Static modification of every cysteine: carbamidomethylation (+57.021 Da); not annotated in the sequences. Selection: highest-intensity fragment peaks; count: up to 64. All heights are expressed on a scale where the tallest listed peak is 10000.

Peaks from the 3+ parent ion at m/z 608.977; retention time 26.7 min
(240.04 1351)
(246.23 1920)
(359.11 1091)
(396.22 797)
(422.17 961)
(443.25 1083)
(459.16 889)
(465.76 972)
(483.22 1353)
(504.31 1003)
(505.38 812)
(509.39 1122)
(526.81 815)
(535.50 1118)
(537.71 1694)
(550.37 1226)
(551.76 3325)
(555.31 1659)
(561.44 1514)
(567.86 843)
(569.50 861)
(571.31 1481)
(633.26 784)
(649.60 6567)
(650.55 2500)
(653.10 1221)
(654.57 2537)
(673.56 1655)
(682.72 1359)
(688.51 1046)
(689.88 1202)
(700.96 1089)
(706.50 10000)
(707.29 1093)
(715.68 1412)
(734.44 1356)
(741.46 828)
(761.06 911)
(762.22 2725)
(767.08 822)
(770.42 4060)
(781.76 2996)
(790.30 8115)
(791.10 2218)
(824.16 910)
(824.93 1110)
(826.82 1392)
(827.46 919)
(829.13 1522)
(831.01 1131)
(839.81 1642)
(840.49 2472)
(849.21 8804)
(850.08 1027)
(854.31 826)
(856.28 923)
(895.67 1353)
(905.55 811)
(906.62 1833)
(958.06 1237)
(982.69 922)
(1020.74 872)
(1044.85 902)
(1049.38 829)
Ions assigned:
- y2, 246.23
- y5, 561.44
- y8, 895.67
- y9, 982.69
- y12 2+, 654.57
- y15 2+, 849.21
- b8 2+, 465.76
- b10 2+, 551.76
- b11 2+, 633.26
- b14 2+, 790.30
- y6-H2O, 706.50
Ranking:
1) KCTKPDLSNGYISDVK (0.99)
Molecular formula: C78H129N21O27S
Monoisotopic mass: 1823.9087 Da
Cleavages seen: 7 of 15
Protein match: Coagulation factor XIII B chain (F13B, P05160)
Species: Homo sapiens
Measured neutral mass: 1823.909 Da
Stretches of unproven order: C2-K4, P5-L7, N9-G10, I12-D14, V15-K16

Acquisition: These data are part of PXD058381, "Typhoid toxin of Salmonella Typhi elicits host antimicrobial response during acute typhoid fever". The sample was prepared from Homo sapiens. Sample conditions: material: blood plasma, immunodepleted of 14 abundant proteins. Digest: trypsin. Spectra were acquired by CID fragmentation; the instrument was LTQ Orbitrap Elite. MS2 resolution: low (0.5 m/z tolerance).